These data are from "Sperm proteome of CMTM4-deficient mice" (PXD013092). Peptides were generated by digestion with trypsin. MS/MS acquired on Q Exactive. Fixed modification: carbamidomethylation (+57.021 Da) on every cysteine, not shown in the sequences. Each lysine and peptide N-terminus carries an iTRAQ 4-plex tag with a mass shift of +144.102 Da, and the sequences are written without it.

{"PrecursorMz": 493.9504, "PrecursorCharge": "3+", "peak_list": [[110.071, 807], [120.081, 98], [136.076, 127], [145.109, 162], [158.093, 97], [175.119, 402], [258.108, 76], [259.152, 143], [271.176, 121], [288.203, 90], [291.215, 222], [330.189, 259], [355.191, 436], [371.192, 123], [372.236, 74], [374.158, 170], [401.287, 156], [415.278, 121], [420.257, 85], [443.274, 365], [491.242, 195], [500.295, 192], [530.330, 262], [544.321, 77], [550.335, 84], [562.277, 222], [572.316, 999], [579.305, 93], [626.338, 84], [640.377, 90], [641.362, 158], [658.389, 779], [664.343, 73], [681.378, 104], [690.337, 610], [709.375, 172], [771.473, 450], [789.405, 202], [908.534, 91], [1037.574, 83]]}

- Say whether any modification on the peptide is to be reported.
  Modifications to report: none.

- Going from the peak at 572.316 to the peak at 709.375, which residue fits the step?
  The spacing of 137.059 matches histidine (H), whose residue mass is 137.059.

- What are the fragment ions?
  110.07 is Imm-H; 145.11 is whole tag; 158.09 is y1-NH3; 175.12 is y1; 258.11 is int. QE; 259.15 is b1; 271.18 is y2-NH3; 288.20 is y2; 330.19 is b2; 355.19 is b5++; 371.19 is int. IQE; 401.29 is y3; 415.28 is a3; 443.27 is b3; 530.33 is y4; 544.32 is a4; 572.32 is b4; 640.38 is y5-H2O; 641.36 is y5-NH3; 658.39 is y5; 681.38 is a5; 709.38 is b5; 771.47 is y6; 908.53 is y7; 1037.57 is y8

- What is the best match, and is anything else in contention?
  NAIEHIQEIIR - firm, 99%

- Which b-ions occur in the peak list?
  b1, b2, b3, b4 and b5.